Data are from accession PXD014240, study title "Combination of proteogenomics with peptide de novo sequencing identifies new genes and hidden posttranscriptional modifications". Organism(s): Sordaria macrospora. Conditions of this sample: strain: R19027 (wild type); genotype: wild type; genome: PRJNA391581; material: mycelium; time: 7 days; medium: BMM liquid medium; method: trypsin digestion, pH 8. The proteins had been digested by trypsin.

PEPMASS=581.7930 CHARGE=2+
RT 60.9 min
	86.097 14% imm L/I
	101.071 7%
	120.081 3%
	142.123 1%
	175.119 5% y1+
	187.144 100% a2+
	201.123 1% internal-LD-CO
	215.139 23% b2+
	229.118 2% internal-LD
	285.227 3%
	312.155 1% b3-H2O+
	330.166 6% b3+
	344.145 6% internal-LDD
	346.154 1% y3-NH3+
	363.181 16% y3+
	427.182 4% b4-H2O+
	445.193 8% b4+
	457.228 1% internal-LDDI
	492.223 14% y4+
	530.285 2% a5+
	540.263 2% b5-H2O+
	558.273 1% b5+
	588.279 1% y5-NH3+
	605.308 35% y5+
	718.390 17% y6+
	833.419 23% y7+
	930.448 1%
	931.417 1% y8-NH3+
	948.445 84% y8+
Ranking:
1) TLDDIIEGMR (confident, 99%)
Modified residues: none | Theoretical neutral mass: 1161.5700 Da | Mass error: +1.3 ppm | Explained intensity: 96% | Bonds covered: 7 of 9 | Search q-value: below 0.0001